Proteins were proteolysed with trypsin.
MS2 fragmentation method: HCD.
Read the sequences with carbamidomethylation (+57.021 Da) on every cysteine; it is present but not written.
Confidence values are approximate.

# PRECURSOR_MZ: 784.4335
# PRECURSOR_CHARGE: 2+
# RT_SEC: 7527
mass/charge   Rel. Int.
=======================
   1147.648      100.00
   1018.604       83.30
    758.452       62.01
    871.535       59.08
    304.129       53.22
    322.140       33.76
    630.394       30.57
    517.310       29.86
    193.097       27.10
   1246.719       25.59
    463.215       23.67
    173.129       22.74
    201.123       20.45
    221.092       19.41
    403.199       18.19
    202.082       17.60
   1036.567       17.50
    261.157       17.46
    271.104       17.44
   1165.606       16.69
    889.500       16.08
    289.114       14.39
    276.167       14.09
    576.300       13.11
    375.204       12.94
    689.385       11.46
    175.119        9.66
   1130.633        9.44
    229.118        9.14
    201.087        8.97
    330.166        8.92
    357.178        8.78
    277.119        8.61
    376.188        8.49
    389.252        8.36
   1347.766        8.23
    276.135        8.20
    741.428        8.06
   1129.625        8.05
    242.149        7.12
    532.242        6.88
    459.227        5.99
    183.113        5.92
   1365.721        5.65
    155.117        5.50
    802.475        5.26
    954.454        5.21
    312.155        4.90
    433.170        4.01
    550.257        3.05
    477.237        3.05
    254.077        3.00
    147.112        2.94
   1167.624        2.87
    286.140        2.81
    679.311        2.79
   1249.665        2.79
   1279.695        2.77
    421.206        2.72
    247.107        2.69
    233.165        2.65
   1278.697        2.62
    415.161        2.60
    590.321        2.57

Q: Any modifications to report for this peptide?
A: No, none.

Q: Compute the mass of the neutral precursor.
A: Using (m/z − 1.00728) × 2, the mass is 1566.852 Da.

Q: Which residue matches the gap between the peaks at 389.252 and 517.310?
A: The gap amounts to 128.058; the matching residue is glutamine (Q) at residue mass 128.059.

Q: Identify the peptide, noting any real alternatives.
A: GYTVEFIQIQITR
Match probability: 0.90
Next best: -

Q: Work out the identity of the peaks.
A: 175.119 is y1 | 276.167 is y2 | 389.252 is y3 | 517.310 is y4 | 630.394 is y5 | 758.452 is y6 | 871.535 is y7 | 1018.604 is y8 | 1147.648 is y9 | 1246.719 is y10 | 1347.766 is y11 | 221.092 is b2 | 322.140 is b3 | 421.206 is b4 | 550.257 is b5 | 741.428 is y6-17 | 304.129 is b3-18 | 403.199 is b4-18 | 532.242 is b5-18 | 679.311 is b6-18 | 193.097 is a2 | 173.129 is int. TV-28 | 183.113 is int. TV-18 | 201.123 is int. TV | 229.118 is int. VE | 233.165 is int. FI-28 | 242.149 is int. IQ | 261.157 is int. FI | 277.119 is int. EF | 312.155 is int. TVE-18 | 330.166 is int. TVE | 376.188 is int. VEF | 477.237 is int. TVEF